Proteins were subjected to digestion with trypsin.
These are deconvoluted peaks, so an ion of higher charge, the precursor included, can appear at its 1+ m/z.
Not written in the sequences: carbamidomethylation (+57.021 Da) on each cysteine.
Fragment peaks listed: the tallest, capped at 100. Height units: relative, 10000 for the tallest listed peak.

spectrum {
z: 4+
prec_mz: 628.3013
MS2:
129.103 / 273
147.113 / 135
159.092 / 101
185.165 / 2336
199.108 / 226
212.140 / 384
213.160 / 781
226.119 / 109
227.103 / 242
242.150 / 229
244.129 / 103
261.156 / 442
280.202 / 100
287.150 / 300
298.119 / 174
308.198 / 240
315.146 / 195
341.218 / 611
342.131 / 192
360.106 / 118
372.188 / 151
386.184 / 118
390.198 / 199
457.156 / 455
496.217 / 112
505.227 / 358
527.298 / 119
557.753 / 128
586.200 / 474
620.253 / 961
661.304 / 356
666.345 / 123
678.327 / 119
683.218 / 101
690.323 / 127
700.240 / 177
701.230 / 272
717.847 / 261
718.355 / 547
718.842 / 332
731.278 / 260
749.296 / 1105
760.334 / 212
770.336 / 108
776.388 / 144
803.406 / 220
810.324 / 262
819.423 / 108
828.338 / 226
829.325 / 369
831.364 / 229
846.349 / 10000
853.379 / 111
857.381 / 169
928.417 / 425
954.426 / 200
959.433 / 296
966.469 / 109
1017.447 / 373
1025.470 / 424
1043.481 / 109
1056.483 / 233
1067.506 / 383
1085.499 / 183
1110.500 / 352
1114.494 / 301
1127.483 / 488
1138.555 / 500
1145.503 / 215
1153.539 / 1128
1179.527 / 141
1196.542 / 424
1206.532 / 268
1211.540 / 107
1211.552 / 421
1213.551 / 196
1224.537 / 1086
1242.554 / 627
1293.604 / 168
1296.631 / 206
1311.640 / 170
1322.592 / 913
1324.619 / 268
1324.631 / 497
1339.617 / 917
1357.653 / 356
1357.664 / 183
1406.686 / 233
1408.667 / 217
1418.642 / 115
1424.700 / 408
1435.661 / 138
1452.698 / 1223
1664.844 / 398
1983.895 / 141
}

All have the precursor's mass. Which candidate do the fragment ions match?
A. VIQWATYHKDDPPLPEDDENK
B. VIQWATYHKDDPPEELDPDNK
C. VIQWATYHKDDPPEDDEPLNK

A
Series b and y, matched ions: 18 for A, 12 for B and 12 for C.

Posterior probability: 99%
Identified fragments: y1 (147.113); y2 (261.156); y3 (390.198); y4 (505.227); y5 (620.253); y6 (749.296); y7 (846.349); y8 (959.433); y9 (1056.483); y10 (1153.539); y17 (1983.895); y18++ (1085.499); b2 (213.160); b3 (341.218); b4 (527.298); b11 (1357.653); b13++ (776.388); b14 (1664.844); y1-H2O (129.103); y2-NH3 (244.129); y3-H2O (372.188); y6-H2O (731.278); y7-H2O (828.338); y7-NH3 (829.325); a2 (185.165); internal-PE-CO (199.108); internal-PE (227.103); internal-IQ (242.150); internal-QW-CO (287.150); internal-PPL (308.198); internal-QW (315.146); internal-PED (342.131); internal-EDD (360.106); internal-QWA (386.184); internal-PEDD (457.156); internal-HKDD (496.217); internal-PEDDE (586.200); internal-PEDDEN (700.240); imm(W) (159.092)